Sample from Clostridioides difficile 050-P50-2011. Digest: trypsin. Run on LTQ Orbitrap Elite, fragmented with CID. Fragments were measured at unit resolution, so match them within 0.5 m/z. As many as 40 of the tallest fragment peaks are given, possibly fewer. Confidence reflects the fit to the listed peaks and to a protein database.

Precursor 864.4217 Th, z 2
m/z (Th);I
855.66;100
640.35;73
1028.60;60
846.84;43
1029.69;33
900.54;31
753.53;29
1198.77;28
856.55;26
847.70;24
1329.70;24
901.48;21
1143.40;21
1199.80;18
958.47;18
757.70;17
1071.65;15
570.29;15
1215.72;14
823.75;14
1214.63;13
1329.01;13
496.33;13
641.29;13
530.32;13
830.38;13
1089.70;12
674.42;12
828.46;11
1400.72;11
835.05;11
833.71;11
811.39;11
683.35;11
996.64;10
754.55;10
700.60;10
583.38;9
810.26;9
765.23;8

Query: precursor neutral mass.
(m/z − 1.00728) × 2 = 1726.829 Da.

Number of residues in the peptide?
Length: 16 residues.

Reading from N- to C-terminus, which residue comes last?
Arginine [R].

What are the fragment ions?
496.33  y4
583.38  y5
640.35  y6
753.53  y7
900.54  y8
1028.60  y9
1198.77  y11
765.23  y14++
530.32  b5
828.46  b8
570.29  b6-NH3
683.35  b7-NH3
811.39  b8-NH3
958.47  b9-NH3
1071.65  b10-NH3
1214.63  b12-H2O
1215.72  b12-NH3
855.66  parent-H2O++
641.29  y6 isotope
754.55  y7 isotope
901.48  y8 isotope
1029.69  y9 isotope
1199.80  y11 isotope

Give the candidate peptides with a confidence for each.
QANSEGIQFLGSSAYR
Reliability: confident, 99%

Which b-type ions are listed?
b5 and b8.

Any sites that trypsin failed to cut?
Missed cleavages: none.

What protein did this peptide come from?
D-alanyl-D-alanine carboxypeptidase, M15 family (DD-peptidase) (DD-carboxypeptidase) (SAMEA1710456_01795, A0AAX3GZS5), residues 110 to 125 (not unique: other genes encoding it, 2).